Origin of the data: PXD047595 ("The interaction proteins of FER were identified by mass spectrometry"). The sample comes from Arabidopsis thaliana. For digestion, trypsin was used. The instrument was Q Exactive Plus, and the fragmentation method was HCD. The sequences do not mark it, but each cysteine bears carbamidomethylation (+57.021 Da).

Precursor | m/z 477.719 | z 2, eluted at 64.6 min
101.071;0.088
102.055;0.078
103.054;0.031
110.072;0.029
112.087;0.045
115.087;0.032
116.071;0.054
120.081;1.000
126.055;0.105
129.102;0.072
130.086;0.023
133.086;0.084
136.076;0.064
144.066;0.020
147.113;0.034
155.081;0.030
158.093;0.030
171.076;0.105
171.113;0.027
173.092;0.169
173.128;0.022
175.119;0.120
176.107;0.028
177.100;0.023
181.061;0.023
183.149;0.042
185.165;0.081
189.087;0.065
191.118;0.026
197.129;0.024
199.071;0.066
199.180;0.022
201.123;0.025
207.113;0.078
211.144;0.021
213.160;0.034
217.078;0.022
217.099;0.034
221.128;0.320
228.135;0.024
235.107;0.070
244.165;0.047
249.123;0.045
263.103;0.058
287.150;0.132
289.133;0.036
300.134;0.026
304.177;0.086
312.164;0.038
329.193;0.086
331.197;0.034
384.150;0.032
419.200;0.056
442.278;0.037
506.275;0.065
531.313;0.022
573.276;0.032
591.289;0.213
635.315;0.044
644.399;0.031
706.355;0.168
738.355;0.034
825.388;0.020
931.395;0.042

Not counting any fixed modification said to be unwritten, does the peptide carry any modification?
Nope.

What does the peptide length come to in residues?
Number of residues: 8.

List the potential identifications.
1) ESFDFRPG - 99%

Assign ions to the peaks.
y2 (173.092), y3 (329.193), y5 (591.289), y6 (738.355), y7 (825.388), y2-H2O (155.081), y3-NH3 (312.164), y5-H2O (573.276), b2-H2O (199.071), a1 (102.055), a2 (189.087), DFR internal (419.200), imm. R-NH3 (112.087), imm. F (120.081)

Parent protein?
S-adenosylmethionine synthase 4 (METK4, Q9LUT2), residues 339 to 346; it is shared, with other genes numbering 2.